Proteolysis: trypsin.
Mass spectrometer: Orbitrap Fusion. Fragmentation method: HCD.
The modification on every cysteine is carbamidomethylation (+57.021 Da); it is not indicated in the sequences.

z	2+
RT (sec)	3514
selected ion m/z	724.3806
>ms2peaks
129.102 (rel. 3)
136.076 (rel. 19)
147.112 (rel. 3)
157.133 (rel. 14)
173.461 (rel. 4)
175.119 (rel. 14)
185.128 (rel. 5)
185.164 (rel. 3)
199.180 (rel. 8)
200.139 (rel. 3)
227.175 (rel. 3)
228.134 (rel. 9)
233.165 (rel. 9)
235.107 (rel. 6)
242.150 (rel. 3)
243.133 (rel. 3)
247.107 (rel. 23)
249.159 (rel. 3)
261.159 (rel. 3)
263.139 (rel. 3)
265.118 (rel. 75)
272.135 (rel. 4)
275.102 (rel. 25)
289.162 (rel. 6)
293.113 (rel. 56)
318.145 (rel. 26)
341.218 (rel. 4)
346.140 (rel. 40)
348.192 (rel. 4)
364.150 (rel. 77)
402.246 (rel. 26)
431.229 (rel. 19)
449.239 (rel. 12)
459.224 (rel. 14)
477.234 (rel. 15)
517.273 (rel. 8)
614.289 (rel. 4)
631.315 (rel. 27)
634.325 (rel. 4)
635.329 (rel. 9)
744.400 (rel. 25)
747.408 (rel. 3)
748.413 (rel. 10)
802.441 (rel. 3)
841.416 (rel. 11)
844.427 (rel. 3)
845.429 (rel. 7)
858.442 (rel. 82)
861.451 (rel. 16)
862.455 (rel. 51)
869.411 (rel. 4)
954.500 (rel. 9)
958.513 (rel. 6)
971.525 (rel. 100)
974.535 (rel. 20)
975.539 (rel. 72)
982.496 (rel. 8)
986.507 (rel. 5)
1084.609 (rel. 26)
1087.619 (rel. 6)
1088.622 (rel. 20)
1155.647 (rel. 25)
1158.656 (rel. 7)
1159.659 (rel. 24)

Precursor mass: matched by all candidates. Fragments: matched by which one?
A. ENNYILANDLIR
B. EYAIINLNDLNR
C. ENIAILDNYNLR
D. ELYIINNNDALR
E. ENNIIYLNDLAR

Candidate B, EYAIINLNDLNR.

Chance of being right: 99%
Ions assigned:
175.119	y1
289.162	y2
402.246	y3
517.273	y4
631.315	y5
744.400	y6
858.442	y7
971.525	y8
1084.609	y9
1155.647	y10
293.113	b2
364.150	b3
477.234	b4
272.135	y2-NH3
614.289	y5-NH3
841.416	y7-NH3
954.500	y8-NH3
275.102	b2-H2O
346.140	b3-H2O
459.224	b4-H2O
265.118	a2
449.239	a4
157.133	int AI-CO
185.128	int AI
199.180	int II-CO
200.139	int IN-CO
227.175	int II
228.134	int IN
235.107	int YA
341.218	int IIN
348.192	int YAI
136.076	Y immonium